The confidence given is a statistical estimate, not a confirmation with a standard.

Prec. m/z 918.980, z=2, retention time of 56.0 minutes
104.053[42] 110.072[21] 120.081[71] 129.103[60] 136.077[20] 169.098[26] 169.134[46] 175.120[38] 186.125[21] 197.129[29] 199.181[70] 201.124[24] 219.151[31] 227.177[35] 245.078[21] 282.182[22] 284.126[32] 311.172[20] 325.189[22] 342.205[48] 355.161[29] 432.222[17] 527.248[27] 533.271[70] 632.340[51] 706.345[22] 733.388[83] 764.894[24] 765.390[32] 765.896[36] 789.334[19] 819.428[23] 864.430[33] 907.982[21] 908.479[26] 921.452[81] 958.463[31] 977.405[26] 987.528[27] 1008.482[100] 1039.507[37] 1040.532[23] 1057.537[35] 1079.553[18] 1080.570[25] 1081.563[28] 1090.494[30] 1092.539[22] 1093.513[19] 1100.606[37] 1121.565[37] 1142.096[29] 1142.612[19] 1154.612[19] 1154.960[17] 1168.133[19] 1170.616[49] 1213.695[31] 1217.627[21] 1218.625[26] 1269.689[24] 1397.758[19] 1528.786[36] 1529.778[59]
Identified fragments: 175.12 y1+, 958.46 y9+, 1057.54 y10+, 1170.62 y11+, 1269.69 y12+, 1397.76 y13+
What it could be:
1. ENPVQVLVDALENSGPR 90%
PTMs: none; Elemental formula: C78H129N23O28; Monoisotopic mass: 1835.9377 Da; Share of listed intensity explained: 9%; Bond coverage: 6 of 16; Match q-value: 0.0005; Protein match: Small ribosomal subunit protein uS7 (rps7, Q6LXI3); Location: 89-105; Organism: Methanococcus maripaludis; Stretches of unproven order: E1-V4, D9-P16

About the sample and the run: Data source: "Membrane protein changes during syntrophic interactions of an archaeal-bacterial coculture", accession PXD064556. The study covers Nitratidesulfovibrio vulgaris str. Hildenborough and Methanococcus maripaludis S2. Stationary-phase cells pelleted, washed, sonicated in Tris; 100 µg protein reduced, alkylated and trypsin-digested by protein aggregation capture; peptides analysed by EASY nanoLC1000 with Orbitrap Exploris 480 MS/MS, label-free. Sample details: material: whole cells; medium: CCMA medium, anaerobic, 37 °C; time: stationary phase. Digestion enzyme: trypsin. The measurements used Orbitrap Exploris 480 as the mass spectrometer and HCD for fragmentation.